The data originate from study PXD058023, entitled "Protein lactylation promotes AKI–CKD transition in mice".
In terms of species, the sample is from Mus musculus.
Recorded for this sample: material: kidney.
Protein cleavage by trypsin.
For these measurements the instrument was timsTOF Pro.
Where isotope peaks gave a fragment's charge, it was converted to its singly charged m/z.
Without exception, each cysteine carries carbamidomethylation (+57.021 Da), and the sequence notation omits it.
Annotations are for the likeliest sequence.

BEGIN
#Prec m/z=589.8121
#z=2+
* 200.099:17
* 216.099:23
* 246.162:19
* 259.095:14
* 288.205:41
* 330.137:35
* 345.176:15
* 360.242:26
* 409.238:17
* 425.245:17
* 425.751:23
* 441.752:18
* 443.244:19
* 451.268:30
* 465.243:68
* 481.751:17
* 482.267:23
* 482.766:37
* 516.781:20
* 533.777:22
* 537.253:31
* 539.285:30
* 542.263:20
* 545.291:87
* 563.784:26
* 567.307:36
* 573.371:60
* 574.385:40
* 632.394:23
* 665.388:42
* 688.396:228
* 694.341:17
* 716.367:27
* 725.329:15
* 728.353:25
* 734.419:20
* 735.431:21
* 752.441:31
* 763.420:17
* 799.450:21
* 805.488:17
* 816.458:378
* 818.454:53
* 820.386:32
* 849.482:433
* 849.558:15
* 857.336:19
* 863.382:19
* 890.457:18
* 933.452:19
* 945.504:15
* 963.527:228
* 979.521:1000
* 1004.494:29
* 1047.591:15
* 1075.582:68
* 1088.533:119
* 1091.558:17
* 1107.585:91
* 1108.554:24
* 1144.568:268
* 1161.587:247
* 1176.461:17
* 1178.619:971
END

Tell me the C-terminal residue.
Arginine, written R.

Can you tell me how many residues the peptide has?
Length: 9 residues.

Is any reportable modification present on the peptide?
Yes. Reportable: hydroxyisobutyrylation on K6.

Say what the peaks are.
| m/z | ion |
|---|---|
| 288.205 | y2 +IR |
| 451.268 | y3 +Y |
| 665.388 | y4 +K[+86.0368] |
| 752.441 | y5 +S |
| 849.482 | y6 +P |
| 425.245 | y6^2 |
| 963.527 | y7 +N |
| 482.267 | y7^2 |
| 539.285 | y8^2 +N |
| 216.099 | b2 +TN |
| 330.137 | b3 +N |
| 728.353 | b6 +PSK[+86.0368] |
| 1004.494 | b8 +YI |
| 734.419 | y5-H2O |
| 945.504 | y7-H2O |
| 1178.619 | precursor |

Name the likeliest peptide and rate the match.
TNNPSK[+86.0368]YIR, 90%

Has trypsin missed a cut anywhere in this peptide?
No missed sites.